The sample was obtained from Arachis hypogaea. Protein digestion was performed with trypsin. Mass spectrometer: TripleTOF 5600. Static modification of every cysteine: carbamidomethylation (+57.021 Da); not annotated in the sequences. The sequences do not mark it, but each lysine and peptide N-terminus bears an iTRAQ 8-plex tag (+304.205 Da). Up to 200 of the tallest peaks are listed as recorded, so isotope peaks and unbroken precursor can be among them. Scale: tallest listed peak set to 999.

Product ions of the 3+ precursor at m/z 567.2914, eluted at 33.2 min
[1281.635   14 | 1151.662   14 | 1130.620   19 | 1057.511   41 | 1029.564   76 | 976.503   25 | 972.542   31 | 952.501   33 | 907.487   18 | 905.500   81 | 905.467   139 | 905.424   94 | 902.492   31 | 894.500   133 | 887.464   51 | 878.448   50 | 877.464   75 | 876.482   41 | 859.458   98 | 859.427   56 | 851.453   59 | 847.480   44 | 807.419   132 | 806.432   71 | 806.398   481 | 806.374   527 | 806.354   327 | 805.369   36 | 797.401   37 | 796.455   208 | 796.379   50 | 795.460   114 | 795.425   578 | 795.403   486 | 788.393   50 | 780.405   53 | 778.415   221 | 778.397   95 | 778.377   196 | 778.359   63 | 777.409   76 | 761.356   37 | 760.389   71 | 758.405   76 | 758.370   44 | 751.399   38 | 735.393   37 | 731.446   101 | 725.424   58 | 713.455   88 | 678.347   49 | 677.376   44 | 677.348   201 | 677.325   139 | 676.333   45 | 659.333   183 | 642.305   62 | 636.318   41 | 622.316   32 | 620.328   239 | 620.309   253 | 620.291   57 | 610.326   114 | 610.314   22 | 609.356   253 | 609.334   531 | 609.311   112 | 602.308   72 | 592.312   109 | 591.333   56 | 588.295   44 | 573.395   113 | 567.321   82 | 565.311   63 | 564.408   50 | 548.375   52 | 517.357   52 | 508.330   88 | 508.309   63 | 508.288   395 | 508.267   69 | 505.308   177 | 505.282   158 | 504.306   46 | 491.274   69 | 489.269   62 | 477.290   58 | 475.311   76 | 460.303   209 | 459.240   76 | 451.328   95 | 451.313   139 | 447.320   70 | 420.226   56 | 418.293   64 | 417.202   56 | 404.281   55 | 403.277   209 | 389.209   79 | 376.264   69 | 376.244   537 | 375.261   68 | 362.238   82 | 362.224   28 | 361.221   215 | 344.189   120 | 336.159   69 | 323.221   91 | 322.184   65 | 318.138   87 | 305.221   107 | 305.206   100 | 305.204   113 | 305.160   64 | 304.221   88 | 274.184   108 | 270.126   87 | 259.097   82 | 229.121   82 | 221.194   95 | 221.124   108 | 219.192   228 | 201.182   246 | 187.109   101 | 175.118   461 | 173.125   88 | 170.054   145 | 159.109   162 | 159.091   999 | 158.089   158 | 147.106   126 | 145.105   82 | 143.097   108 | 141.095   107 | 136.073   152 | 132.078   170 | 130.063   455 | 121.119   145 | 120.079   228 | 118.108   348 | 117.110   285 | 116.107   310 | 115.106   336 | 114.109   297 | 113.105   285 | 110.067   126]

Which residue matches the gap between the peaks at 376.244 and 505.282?
Spacing 129.038 -> glutamate (E), residue mass 129.043.

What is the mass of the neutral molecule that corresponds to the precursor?
The value is 1698.852 Da, the product of (m/z − 1.00728) and 3.

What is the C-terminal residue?
R (arginine).

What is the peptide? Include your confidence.
* AEDGEVWTFSVR: very high, 99%

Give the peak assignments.
reporter ion 113.105, reporter ion 114.109, reporter ion 115.106, reporter ion 116.107, reporter ion 117.110, reporter ion 118.108, reporter ion 121.119, y1-NH3 158.089, imm W 159.091, y1 175.118, y2 274.184, y3-NH3 344.189, y3 361.221, y3 iso1 362.224, b1 376.244, y6-H2O++ 389.209, a2 477.290, b2 505.282, y4 508.288, y5-H2O 591.333, y5-NH3 592.312, b3-H2O 602.308, y5 609.334, b3 620.328, b4-H2O 659.333, b4 677.348, b4 iso1 678.347, y6-H2O 777.409, y6-NH3 778.397, y6 795.425, b5 806.374, y7-H2O 876.482, y7-NH3 877.464, y7 894.500, b6 905.467

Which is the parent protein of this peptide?
Pyruvate kinase (Ahy_A09g043544, A0A445BII9), residues 230 to 241 (not unique: other genes encoding it, 1).

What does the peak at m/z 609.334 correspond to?
m/z 609.334 is labelled y5, which refers to the last 5 residues (TFSVR), charge 1+.

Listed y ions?
y1, y2, y3, y4, y5, y6 and y7.

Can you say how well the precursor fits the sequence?
m/z calculated: 567.2913. Resulting error: +0.2 ppm.